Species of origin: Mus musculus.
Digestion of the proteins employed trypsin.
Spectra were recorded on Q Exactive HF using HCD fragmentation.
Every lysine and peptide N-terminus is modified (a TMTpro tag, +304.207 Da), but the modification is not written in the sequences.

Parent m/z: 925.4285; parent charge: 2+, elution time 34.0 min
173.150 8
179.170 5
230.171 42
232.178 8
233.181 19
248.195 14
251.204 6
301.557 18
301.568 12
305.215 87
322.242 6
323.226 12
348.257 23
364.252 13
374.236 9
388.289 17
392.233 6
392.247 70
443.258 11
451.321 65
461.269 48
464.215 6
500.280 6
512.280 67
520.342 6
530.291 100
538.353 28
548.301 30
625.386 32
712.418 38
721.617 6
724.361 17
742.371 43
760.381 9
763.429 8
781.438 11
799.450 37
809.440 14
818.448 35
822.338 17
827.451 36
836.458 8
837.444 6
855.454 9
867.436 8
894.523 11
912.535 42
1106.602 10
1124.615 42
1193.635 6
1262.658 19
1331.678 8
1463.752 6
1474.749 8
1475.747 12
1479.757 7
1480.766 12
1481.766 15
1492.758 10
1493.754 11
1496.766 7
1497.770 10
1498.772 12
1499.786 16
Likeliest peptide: SS[+79.9663]S[+79.9663]PDLSSSSK
ID confidence: probable, 90%
Modifications: phosphorylation on S2 and phosphorylation on S3; Formula: C58[13C]14H124N14[15N]4O33P2; Theoretical neutral mass: 1848.8405 Da; Bond coverage: 8 of 10; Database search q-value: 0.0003; Source protein: Protein furry homolog (Fry, E9Q8I9); Residues: 1938-1948; Organism: Mus musculus; Measured neutral mass: 1848.842 Da; Residues the ladder does not order: P4-D5
Fragment assignments: 305.215 tag ion; 364.252 a1; 392.247 b1; 451.321 y1; 461.269 b2-H3PO4; 520.342 y2-H2O; 538.353 y2; 625.386 y3; 712.418 y4; 781.438 y5-H2O; 799.450 y5; 894.523 y6-H2O; 912.535 y6; 1106.602 y8-H2O; 1124.615 y8; 1193.635 y9-H3PO4